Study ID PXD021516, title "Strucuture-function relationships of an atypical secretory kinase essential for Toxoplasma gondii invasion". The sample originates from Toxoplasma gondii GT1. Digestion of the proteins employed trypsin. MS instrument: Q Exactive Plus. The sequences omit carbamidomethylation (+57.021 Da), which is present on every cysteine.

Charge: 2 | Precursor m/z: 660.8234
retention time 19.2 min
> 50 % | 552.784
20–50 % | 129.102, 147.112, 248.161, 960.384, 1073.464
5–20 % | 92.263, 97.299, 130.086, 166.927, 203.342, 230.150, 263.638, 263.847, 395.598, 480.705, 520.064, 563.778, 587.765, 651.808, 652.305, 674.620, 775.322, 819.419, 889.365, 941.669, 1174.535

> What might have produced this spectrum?
TDSRDEANALTK
Confidence: almost certain

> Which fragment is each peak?
129.102 y1-H2O
130.086 y1-NH3
147.112 y1
230.150 y2-H2O
248.161 y2
480.705 b9^2
552.784 y10^2
587.765 b11^2
651.808 parent-H2O^2
652.305 parent-NH3^2
775.322 b7
889.365 b8
1174.535 b11

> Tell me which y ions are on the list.
y1, y2 and y10.

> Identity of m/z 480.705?
The signal at m/z 480.705 is annotated b9^2: the first 9 residues (TDSRDEANA), charge 2+.

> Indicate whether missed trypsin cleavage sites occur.
Missed cleavages: 1; C-terminal to R4.

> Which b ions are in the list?
b7, b8, b9 and b11.